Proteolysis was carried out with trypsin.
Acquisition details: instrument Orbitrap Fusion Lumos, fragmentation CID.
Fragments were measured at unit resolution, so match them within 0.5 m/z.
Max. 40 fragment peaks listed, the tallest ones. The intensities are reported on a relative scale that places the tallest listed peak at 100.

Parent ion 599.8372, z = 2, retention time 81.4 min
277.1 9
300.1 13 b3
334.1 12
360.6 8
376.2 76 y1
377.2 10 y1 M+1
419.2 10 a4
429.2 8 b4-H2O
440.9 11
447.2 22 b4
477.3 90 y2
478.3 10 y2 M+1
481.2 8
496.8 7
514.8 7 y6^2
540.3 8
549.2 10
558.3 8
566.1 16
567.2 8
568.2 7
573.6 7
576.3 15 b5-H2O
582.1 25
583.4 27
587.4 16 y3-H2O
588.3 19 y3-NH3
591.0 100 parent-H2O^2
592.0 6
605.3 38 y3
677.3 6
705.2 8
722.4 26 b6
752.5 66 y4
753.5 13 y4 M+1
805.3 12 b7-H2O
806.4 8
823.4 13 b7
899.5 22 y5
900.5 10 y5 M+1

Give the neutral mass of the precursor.
Subtract 1.00728 from the m/z and multiply the result by 2: 1197.660 Da.

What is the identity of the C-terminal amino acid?
K, lysine.

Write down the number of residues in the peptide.
It has 8 residues.

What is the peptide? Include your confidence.
- LGEFFQTK[TMT6plex], probability 0.99

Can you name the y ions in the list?
y1, y2, y3, y4, y5 and y6.

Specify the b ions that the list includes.
b3, b4, b6 and b7.

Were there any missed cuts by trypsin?
No, none.